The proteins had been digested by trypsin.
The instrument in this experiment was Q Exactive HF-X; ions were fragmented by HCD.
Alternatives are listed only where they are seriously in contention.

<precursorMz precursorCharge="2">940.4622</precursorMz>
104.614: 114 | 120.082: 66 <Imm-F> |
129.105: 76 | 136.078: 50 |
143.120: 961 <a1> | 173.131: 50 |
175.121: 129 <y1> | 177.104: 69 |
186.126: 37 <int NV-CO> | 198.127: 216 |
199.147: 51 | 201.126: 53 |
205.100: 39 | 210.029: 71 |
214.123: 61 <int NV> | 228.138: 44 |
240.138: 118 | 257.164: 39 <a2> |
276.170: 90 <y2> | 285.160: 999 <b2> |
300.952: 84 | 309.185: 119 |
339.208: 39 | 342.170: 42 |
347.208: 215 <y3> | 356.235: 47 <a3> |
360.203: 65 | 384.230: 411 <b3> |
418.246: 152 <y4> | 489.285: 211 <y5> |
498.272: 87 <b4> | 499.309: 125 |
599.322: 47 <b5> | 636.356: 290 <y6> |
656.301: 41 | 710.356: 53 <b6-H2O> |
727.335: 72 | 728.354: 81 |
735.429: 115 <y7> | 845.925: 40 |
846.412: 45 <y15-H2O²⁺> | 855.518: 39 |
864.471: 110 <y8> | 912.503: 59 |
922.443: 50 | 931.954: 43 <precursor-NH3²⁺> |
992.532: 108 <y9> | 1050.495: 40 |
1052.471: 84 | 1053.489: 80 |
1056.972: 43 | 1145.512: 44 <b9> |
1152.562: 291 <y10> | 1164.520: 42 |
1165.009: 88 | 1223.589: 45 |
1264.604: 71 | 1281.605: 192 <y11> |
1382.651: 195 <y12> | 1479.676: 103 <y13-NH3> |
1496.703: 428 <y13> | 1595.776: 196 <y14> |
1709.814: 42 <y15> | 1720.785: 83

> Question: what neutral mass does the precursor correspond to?
Neutral mass = 2 × (m/z − 1.00728) = 1878.910 Da.

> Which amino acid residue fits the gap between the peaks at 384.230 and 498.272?
Peak-to-peak difference 114.042; matches asparagine (N), residue mass 114.043.

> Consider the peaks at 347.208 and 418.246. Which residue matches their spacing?
The observed gap, 71.038, agrees with the residue mass of alanine (A), 71.037.

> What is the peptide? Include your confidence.
[Carbamidomethyl]-INVNTEC[Carbamidomethyl]QEVFAAATR
Estimated confidence: probable, 90%
Runners-up: nothing close

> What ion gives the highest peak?
The annotation at m/z 285.160 is b2, which stands for the first 2 residues (IN), charge 1+.

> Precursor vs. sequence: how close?
Expected m/z 940.4520; deviation +10.9 ppm.

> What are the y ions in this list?
y1, y2, y3, y4, y5, y6, y7, y8, y9, y10, y11, y12, y13, y14 and y15.

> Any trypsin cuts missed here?
No missed cleavages.